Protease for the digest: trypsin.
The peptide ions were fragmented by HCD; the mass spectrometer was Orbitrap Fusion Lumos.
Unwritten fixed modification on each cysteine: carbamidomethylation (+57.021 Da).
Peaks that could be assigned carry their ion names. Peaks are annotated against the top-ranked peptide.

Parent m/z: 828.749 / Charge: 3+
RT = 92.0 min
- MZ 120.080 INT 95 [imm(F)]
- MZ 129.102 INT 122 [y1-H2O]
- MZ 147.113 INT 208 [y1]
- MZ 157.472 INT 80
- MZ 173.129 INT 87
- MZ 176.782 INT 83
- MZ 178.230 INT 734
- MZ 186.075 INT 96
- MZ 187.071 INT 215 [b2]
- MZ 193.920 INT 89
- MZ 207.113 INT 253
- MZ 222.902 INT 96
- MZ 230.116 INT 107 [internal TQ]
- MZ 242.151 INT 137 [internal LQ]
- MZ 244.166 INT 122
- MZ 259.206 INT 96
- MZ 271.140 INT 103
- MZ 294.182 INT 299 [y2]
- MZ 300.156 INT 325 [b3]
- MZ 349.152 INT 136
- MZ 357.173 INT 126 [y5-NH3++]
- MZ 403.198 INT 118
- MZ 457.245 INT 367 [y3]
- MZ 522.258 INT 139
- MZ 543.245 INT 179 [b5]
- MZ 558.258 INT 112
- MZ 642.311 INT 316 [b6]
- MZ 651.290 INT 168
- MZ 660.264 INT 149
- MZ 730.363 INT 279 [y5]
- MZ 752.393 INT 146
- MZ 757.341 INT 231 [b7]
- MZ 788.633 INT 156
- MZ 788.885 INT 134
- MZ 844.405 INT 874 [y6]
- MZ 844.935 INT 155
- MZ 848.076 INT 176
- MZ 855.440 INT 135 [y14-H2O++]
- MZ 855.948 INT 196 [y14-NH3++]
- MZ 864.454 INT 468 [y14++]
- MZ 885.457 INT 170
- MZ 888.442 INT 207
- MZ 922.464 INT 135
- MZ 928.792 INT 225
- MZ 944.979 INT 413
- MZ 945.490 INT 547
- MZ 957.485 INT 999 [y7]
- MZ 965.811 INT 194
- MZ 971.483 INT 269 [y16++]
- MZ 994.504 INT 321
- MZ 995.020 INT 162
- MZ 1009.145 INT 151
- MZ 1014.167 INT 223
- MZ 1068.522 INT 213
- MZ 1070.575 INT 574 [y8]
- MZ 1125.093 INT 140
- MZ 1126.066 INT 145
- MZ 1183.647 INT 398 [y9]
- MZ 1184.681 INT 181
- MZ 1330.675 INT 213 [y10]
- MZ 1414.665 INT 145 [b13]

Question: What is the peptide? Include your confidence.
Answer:
* DALQDVDPATQM(ox)LLLNCLYFK, probability 99%

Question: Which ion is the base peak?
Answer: mz=957.485; ion=y7; description=the last 7 residues (LNCLYFK), charge 1+

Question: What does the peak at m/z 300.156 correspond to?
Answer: m/z 300.156, ion b3, the first 3 residues (DAL), charge 1+.